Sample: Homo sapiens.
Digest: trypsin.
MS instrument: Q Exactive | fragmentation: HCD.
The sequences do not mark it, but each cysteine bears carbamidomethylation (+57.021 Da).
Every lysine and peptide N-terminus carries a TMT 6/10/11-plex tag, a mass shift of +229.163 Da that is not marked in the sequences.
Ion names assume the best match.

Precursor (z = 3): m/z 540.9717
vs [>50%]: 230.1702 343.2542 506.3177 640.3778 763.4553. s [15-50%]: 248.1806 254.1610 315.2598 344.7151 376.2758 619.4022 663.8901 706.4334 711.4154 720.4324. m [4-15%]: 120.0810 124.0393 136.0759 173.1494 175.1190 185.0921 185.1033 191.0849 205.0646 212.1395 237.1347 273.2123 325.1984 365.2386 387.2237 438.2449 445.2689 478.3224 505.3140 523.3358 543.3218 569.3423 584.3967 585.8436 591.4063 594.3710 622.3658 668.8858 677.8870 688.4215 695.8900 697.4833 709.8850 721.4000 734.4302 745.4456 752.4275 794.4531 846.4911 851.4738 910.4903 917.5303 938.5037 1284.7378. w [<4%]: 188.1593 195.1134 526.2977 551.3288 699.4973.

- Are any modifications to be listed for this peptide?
  Modified: yes (oxidation on M6).

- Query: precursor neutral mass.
  (m/z − 1.00728) × 3 = 1619.893 Da.

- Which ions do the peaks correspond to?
  506.3177 (b2); 640.3778 (y6); 230.1702 (whole tag); 343.2542 (b1); 763.4553 (b5); 711.4154 (y7); 619.4022 (b3); 315.2598 (a1); 254.1610 (internal PR); 706.4334 (b4); 136.0759 (immonium Y); 478.3224 (a2); 745.4456 (b5-H2O); 387.2237 (y4); 851.4738 (y9-CH4SO); 591.4063 (a3); 938.5037 (y10-CH4SO); 543.3218 (y5); 622.3658 (y6-H2O); 185.0921 (internal PS); 846.4911 (b6-CH4SO); 794.4531 (y8-CH4SO); 910.4903 (b6); 709.8850 (b11^2+); 205.0646 (internal GM[Oxidation]); 438.2449 (internal PRPS); 688.4215 (b4-H2O); 917.5303 (b7-CH4SO); 325.1984 (internal APR); 551.3288 (internal PRPSL); 526.2977 (y5-NH3)

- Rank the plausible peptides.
    IYISGM[Oxidation]APRPSLA 99%

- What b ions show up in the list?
  b1, b2, b3, b4, b5, b6 and b11.

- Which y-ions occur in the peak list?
  y4, y5, y6 and y7.

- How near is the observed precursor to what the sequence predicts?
  A theoretical m/z of 540.9709 puts the error at +1.5 ppm.

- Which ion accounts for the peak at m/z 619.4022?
  At m/z 619.4022 the ion is b3, which denotes the first 3 residues (IYI), charge 1+.